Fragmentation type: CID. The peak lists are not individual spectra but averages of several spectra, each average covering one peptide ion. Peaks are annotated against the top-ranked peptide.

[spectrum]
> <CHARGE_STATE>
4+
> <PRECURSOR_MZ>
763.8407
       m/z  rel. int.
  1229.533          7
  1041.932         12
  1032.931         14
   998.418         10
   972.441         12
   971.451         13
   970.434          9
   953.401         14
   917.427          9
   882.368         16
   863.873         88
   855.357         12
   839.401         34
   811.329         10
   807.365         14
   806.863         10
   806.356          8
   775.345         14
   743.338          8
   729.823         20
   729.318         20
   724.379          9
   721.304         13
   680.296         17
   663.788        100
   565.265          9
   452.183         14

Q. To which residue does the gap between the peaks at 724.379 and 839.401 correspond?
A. A difference of 115.022 is observed; it matches aspartate (D), residue mass 115.027.

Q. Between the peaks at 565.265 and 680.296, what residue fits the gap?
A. Between the peaks lies a gap of 115.031, matching aspartate (D), for which the residue mass is 115.027.

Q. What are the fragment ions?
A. y(6) (724.379); y(7) (839.401); y(8) (970.434); y(11) (1229.533); y(12)^2+ (663.788); y(13)^2+ (721.304); y(16)^2+ (855.357); b(4) (452.183); b(5) (565.265); b(6) (680.296); b(7) (811.329); b(8) (882.368); b(9) (953.401); b(14)^2+ (729.318); b(16)^2+ (806.356); b(17)^2+ (863.873); b(20)^2+ (998.418); b(21)^2+ (1041.932); b(21)-H2O^2+ (1032.931); b(14)^2+ iso1 (729.823); b(16)^2+ iso1 (806.863); b(16)^2+ iso2 (807.365)

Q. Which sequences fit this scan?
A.
#1 NEHALDMAAPVHGNPGDPN[Deamidated]GSMDDYSLVK [99%]

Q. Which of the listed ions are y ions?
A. y6, y7, y8, y11, y12, y13 and y16.

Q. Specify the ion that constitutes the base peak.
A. Ion y(12)^2+ is the peak at m/z 663.788: the last 12 residues (PNGSMDDYSLVK), charge 2+.